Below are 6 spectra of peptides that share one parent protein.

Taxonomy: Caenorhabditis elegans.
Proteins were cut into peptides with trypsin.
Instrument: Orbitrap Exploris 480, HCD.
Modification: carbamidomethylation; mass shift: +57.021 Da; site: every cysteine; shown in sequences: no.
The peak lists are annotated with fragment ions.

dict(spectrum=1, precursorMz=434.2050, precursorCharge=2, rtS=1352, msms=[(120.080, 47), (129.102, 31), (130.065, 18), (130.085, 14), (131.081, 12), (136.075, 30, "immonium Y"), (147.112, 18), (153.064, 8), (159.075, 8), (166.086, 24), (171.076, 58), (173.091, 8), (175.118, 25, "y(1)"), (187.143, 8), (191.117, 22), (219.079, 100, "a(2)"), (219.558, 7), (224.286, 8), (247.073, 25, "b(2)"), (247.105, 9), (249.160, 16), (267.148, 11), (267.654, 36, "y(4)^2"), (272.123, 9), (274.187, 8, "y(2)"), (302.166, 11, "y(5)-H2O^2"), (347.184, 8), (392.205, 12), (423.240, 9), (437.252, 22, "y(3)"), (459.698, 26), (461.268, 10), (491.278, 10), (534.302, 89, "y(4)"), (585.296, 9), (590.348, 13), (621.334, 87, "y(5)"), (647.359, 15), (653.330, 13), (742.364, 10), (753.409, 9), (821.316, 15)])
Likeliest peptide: DMSPYVR 98%

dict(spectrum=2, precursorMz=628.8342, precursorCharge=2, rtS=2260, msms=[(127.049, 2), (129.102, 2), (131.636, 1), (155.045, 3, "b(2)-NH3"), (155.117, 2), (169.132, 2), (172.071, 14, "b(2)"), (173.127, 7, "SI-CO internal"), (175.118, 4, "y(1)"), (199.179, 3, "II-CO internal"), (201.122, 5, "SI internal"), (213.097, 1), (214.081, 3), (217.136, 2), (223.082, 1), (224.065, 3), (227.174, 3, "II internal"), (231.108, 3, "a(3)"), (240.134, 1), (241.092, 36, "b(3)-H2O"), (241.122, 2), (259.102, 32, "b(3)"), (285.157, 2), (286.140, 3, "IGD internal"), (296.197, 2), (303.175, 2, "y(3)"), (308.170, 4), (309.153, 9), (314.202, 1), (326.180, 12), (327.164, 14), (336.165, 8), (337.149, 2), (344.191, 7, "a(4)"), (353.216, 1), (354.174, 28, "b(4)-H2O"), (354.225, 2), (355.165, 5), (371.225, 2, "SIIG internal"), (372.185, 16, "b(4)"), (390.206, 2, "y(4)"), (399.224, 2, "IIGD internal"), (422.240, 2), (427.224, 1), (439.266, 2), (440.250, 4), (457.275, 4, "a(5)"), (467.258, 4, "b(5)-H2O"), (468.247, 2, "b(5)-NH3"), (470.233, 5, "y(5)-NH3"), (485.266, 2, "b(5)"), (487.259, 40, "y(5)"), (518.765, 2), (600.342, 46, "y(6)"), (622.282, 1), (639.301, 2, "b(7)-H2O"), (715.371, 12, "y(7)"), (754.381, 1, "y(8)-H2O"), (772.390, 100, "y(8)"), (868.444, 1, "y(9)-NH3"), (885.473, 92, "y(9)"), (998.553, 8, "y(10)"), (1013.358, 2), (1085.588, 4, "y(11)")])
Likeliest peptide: GNSIIGDIPSGAR 99%

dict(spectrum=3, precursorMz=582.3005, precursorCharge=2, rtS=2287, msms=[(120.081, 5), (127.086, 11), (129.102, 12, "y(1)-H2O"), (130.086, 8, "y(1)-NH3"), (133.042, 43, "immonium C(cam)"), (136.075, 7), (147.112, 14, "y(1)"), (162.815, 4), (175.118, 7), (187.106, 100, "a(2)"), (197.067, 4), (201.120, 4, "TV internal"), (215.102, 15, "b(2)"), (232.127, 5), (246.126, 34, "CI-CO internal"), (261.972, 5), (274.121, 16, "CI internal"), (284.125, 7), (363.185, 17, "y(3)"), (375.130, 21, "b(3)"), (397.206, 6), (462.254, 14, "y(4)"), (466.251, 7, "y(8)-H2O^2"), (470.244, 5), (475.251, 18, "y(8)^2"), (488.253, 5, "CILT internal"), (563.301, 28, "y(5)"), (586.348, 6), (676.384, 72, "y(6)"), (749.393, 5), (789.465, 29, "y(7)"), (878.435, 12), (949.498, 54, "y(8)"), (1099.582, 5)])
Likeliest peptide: DVCILTVSEK 99%

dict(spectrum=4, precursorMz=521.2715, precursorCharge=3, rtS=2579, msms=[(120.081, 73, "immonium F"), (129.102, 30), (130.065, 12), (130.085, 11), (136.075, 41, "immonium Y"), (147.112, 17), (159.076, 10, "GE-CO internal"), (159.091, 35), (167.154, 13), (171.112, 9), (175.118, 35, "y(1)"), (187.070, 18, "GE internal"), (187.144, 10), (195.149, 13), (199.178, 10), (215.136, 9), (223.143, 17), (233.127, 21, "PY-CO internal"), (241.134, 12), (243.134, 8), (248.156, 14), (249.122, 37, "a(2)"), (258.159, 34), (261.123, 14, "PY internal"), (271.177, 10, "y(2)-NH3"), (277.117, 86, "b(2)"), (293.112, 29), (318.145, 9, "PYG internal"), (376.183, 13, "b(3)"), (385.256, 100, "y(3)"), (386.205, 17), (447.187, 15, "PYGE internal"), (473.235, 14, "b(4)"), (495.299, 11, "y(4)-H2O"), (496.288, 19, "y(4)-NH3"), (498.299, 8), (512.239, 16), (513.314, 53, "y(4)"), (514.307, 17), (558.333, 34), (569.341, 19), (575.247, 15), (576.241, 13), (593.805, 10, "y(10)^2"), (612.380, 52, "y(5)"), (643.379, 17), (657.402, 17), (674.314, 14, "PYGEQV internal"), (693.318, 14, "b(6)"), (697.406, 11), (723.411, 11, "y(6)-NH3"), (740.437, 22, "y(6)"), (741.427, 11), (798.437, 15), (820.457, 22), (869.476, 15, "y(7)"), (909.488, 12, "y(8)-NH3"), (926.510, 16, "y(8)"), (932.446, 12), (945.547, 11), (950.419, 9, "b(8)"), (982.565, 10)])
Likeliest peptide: FEVPYGEQVQPIR 99%

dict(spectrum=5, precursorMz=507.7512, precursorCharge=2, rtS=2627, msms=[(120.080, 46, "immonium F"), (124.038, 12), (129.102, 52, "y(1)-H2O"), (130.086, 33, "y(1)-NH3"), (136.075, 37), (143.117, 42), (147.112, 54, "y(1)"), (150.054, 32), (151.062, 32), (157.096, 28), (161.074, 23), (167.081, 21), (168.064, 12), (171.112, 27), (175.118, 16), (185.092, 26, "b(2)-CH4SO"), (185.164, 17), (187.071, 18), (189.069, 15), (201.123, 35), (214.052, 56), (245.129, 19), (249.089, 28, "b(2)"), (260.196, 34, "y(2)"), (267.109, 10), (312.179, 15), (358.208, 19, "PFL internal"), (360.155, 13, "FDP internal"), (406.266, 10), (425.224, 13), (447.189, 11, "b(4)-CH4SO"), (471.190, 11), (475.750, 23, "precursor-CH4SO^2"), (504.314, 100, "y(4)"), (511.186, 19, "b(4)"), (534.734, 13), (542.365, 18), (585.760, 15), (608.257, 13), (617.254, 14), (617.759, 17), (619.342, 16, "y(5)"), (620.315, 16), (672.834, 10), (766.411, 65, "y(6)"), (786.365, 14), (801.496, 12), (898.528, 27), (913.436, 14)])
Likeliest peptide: TM[+15.9949]FDPFLK 99%

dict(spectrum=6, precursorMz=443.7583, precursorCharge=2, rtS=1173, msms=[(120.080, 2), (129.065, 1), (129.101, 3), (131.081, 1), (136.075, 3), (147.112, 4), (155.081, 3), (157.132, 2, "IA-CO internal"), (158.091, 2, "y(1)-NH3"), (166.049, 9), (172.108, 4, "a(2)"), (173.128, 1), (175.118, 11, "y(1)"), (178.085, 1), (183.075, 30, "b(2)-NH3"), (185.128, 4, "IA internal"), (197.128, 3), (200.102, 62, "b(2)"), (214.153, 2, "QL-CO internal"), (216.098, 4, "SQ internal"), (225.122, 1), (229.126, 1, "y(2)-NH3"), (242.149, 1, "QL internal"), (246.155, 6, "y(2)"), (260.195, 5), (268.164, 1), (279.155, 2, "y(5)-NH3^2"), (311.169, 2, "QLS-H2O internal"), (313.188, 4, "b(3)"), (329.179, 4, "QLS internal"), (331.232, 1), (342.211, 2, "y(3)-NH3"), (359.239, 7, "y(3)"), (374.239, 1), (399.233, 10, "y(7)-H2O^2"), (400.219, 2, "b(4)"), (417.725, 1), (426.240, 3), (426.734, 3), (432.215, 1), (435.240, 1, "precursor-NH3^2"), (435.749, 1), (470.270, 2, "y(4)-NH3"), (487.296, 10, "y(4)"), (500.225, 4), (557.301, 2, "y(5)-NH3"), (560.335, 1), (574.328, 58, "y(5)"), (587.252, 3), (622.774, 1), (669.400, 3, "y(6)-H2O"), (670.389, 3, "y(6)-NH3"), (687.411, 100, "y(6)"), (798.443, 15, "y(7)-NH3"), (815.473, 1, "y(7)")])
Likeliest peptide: AQLSQIAR 99%

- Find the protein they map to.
  AP-3 complex subunit beta (apb-3, O45718).

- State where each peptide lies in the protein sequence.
  DMSPYVR (145-151), AQLSQIAR (285-292), TMFDPFLK (331-338), GNSIIGDIPSGAR (802-814), FEVPYGEQVQPIR (846-858), DVCILTVSEK (913-922).

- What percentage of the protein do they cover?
  The sequence coverage is 59 of 945 residues, equal to 6%.